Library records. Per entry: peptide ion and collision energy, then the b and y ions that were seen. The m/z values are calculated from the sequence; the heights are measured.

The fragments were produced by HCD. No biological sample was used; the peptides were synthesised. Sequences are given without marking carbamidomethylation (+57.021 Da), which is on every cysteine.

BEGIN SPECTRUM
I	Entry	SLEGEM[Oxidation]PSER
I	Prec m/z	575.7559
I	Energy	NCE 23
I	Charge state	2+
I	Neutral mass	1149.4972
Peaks
mz=175.119 | intensity=40 | annotation=y1
mz=201.123 | intensity=749 | annotation=b2
mz=304.162 | intensity=20 | annotation=y2
mz=318.145 | intensity=20 | annotation=y5++
mz=330.166 | intensity=290 | annotation=b3
mz=382.666 | intensity=20 | annotation=y6++
mz=387.187 | intensity=50 | annotation=b4
mz=391.194 | intensity=20 | annotation=y3
mz=411.177 | intensity=20 | annotation=y7++
mz=475.698 | intensity=999 | annotation=y8++
mz=488.246 | intensity=709 | annotation=y4
mz=516.230 | intensity=90 | annotation=b5
mz=532.240 | intensity=120 | annotation=y9++
mz=635.282 | intensity=310 | annotation=y5
mz=663.265 | intensity=160 | annotation=b6
mz=764.324 | intensity=130 | annotation=y6
mz=821.346 | intensity=939 | annotation=y7
mz=950.388 | intensity=929 | annotation=y8
mz=976.393 | intensity=20 | annotation=b9
END SPECTRUM

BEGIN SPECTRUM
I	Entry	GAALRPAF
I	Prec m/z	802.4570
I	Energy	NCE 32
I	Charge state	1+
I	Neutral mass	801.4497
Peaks
mz=129.066 | intensity=30 | annotation=b2
mz=200.103 | intensity=300 | annotation=b3
mz=237.123 | intensity=20 | annotation=y2
mz=313.187 | intensity=150 | annotation=b4
mz=334.176 | intensity=509 | annotation=y3
mz=469.288 | intensity=999 | annotation=b5
mz=490.277 | intensity=50 | annotation=y4
mz=603.361 | intensity=40 | annotation=y5
mz=637.378 | intensity=90 | annotation=b7
END SPECTRUM

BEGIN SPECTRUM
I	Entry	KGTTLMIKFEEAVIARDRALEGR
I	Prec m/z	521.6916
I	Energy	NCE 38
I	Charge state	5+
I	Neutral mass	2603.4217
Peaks
mz=175.119 | intensity=329 | annotation=y1
mz=181.095 | intensity=12 | annotation=y3++
mz=186.124 | intensity=24 | annotation=b2
mz=232.140 | intensity=282 | annotation=y2
mz=251.155 | intensity=12 | annotation=b5++
mz=287.171 | intensity=35 | annotation=b3
mz=351.206 | intensity=212 | annotation=y6++
mz=361.183 | intensity=47 | annotation=y3
mz=386.223 | intensity=35 | annotation=y10+++
mz=408.720 | intensity=35 | annotation=y7++
mz=442.925 | intensity=153 | annotation=y12+++
mz=474.267 | intensity=35 | annotation=y4
mz=485.939 | intensity=176 | annotation=y13+++
mz=501.303 | intensity=106 | annotation=b5
mz=521.293 | intensity=129 | annotation=b14+++
mz=528.953 | intensity=376 | annotation=y14+++
mz=545.304 | intensity=188 | annotation=y5
mz=575.320 | intensity=24 | annotation=b10++
mz=577.976 | intensity=999 | annotation=y15+++
mz=578.831 | intensity=24 | annotation=y10++
mz=620.674 | intensity=588 | annotation=y16+++
mz=632.344 | intensity=117 | annotation=b6
mz=658.369 | intensity=270 | annotation=y17+++
mz=663.884 | intensity=59 | annotation=y12++
mz=702.049 | intensity=200 | annotation=y18+++
mz=728.405 | intensity=82 | annotation=y13++
mz=739.744 | intensity=35 | annotation=y19+++
mz=745.428 | intensity=47 | annotation=b7
mz=773.427 | intensity=35 | annotation=y20+++
mz=792.926 | intensity=106 | annotation=y14++
mz=866.460 | intensity=153 | annotation=y15++
mz=930.508 | intensity=71 | annotation=y16++
END SPECTRUM

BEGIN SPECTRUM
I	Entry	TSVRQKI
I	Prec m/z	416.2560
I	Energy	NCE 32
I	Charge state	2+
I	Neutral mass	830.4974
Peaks
mz=132.102 | intensity=310 | annotation=y1
mz=189.087 | intensity=490 | annotation=b2
mz=260.197 | intensity=110 | annotation=y2
mz=286.661 | intensity=20 | annotation=b5++
mz=322.216 | intensity=100 | annotation=y5++
mz=350.709 | intensity=190 | annotation=b6++
mz=365.732 | intensity=370 | annotation=y6++
mz=388.255 | intensity=30 | annotation=y3
mz=444.257 | intensity=350 | annotation=b4
mz=544.357 | intensity=420 | annotation=y4
mz=572.315 | intensity=260 | annotation=b5
mz=643.425 | intensity=949 | annotation=y5
mz=700.410 | intensity=639 | annotation=b6
mz=730.457 | intensity=999 | annotation=y6
END SPECTRUM

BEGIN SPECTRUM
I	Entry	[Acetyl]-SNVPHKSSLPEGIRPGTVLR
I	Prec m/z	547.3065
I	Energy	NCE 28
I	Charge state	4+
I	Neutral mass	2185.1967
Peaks
mz=175.119 | intensity=30 | annotation=y1
mz=244.093 | intensity=130 | annotation=b2
mz=343.161 | intensity=100 | annotation=b3
mz=398.903 | intensity=450 | annotation=y11+++
mz=436.598 | intensity=10 | annotation=y12+++
mz=440.214 | intensity=30 | annotation=b4
mz=484.804 | intensity=130 | annotation=y9++
mz=496.762 | intensity=10 | annotation=b9++
mz=537.318 | intensity=40 | annotation=y15+++
mz=547.962 | intensity=90 | annotation=b15+++
mz=549.325 | intensity=110 | annotation=y10++
mz=583.004 | intensity=140 | annotation=y16+++
mz=597.851 | intensity=969 | annotation=y11++
mz=615.355 | intensity=999 | annotation=y17+++
mz=642.393 | intensity=20 | annotation=y6
mz=648.378 | intensity=70 | annotation=y18+++
mz=654.393 | intensity=40 | annotation=y12++
mz=686.392 | intensity=70 | annotation=y19+++
mz=697.909 | intensity=50 | annotation=y13++
mz=741.425 | intensity=150 | annotation=y14++
mz=805.473 | intensity=150 | annotation=y15++
mz=874.002 | intensity=10 | annotation=y16++
mz=879.432 | intensity=20 | annotation=b8
mz=992.516 | intensity=50 | annotation=b9
END SPECTRUM

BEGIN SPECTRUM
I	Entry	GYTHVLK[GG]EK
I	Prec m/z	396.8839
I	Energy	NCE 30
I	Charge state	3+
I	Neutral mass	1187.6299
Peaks
mz=147.113 | intensity=240 | annotation=y1
mz=221.092 | intensity=140 | annotation=b2
mz=276.155 | intensity=160 | annotation=y2
mz=434.256 | intensity=649 | annotation=y6++
mz=459.199 | intensity=100 | annotation=b4
mz=484.780 | intensity=779 | annotation=y7++
mz=518.293 | intensity=549 | annotation=y3
mz=558.267 | intensity=110 | annotation=b5
mz=566.311 | intensity=120 | annotation=y8++
mz=631.377 | intensity=679 | annotation=y4
mz=671.351 | intensity=30 | annotation=b6
mz=730.446 | intensity=999 | annotation=y5
mz=867.505 | intensity=30 | annotation=y6
END SPECTRUM

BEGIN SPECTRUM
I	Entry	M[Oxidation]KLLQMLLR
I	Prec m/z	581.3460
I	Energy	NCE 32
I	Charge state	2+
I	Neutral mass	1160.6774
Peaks
mz=175.119 | intensity=599 | annotation=y1
mz=276.138 | intensity=390 | annotation=b2
mz=288.203 | intensity=180 | annotation=y2
mz=389.222 | intensity=380 | annotation=b3
mz=401.287 | intensity=140 | annotation=y3
mz=502.306 | intensity=70 | annotation=b4
mz=507.828 | intensity=100 | annotation=y8++
mz=532.328 | intensity=230 | annotation=y4
mz=630.364 | intensity=40 | annotation=b5
mz=660.386 | intensity=480 | annotation=y5
mz=773.470 | intensity=979 | annotation=y6
mz=874.489 | intensity=50 | annotation=b7
mz=886.554 | intensity=999 | annotation=y7
mz=987.573 | intensity=50 | annotation=b8
mz=1014.649 | intensity=60 | annotation=y8
END SPECTRUM

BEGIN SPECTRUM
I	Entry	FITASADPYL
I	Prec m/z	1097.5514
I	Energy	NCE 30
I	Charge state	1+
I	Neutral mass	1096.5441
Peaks
mz=261.160 | intensity=500 | annotation=b2
mz=295.165 | intensity=320 | annotation=y2
mz=362.207 | intensity=380 | annotation=b3
mz=392.218 | intensity=999 | annotation=y3
mz=433.245 | intensity=170 | annotation=b4
mz=507.245 | intensity=230 | annotation=y4
mz=520.277 | intensity=90 | annotation=b5
mz=706.341 | intensity=180 | annotation=b7
END SPECTRUM